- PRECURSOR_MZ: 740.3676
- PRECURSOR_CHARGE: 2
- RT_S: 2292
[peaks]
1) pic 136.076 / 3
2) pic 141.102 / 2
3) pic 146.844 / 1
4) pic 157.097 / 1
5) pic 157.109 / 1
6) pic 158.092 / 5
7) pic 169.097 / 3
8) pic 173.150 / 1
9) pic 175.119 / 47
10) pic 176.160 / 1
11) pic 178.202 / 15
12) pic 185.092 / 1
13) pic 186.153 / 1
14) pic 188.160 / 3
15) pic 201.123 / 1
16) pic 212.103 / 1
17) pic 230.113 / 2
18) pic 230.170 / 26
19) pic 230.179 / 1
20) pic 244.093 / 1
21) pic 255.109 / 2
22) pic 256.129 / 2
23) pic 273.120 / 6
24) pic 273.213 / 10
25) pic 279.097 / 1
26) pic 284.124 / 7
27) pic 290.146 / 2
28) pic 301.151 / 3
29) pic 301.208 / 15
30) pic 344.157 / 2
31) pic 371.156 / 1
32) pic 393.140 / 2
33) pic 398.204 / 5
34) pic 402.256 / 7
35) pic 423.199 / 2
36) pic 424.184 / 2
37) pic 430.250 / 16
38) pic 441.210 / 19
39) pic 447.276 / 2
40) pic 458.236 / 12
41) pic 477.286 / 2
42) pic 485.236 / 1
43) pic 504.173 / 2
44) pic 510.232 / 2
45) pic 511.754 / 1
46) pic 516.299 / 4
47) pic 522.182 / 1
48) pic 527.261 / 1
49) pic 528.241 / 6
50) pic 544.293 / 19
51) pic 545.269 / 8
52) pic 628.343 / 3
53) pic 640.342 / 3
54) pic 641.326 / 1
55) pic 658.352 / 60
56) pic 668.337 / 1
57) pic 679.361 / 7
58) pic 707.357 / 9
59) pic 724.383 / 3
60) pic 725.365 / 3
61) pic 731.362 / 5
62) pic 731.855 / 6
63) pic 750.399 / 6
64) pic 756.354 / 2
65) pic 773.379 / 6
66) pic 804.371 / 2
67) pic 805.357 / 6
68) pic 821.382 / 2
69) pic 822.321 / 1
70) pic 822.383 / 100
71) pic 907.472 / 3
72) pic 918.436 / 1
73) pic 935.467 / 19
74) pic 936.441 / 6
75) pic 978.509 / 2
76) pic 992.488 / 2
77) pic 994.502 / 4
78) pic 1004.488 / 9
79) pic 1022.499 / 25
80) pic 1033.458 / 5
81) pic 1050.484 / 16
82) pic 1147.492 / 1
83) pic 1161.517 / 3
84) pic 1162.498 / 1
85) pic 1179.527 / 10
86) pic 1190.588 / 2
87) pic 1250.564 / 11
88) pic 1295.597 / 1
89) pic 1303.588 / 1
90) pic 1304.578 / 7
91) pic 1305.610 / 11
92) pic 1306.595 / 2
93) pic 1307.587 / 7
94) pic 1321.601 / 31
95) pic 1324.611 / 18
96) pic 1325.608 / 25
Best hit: (tmt)-AENYDISPADR
How sure: 0.99
Modifications: a TMT 6/10/11-plex tag on the N-terminus
Explained intensity: 76%
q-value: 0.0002
Precursor neutral mass: 1478.721 Da
Order not shown by the fragments: P8-A9
Peaks accounted for: {"136.08": "imm(Y)", "141.10": "PA-CO internal", "157.10": "SP-CO internal", "157.11": "y1-H2O", "158.09": "y1-NH3", "169.10": "PA internal", "175.12": "y1", "185.09": "SP internal", "201.12": "IS internal", "230.17": "tag ion", "244.09": "EN internal", "256.13": "SPA internal", "273.12": "y2-NH3", "273.21": "a1", "279.10": "YD internal", "284.12": "PAD internal", "290.15": "y2", "301.21": "b1", "344.16": "y3-NH3", "371.16": "SPAD internal", "393.14": "NYD internal", "402.26": "a2", "430.25": "b2", "441.21": "y4-NH3", "458.24": "y4", "516.30": "a3", "522.18": "ENYD internal", "528.24": "y5-NH3", "544.29": "b3", "545.27": "y5", "640.34": "y6-H2O", "641.33": "y6-NH3", "658.35": "y6", "679.36": "a4", "707.36": "b4", "731.36": "precursor-H2O^2+", "731.86": "precursor-NH3^2+", "756.35": "y7-NH3", "773.38": "y7", "804.37": "b5-H2O", "805.36": "b5-NH3", "822.38": "b5", "907.47": "a6", "918.44": "b6-NH3", "935.47": "b6", "936.44": "y8", "994.50": "a7", "1004.49": "b7-H2O", "1022.50": "b7", "1033.46": "y9-NH3", "1050.48": "y9", "1161.52": "y10-H2O", "1162.50": "y10-NH3", "1179.53": "y10", "1190.59": "b9", "1305.61": "b10"}

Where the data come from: This sample is of Mus musculus origin. Digested with trypsin. Instrument: Orbitrap Fusion Lumos (fragmentation by HCD).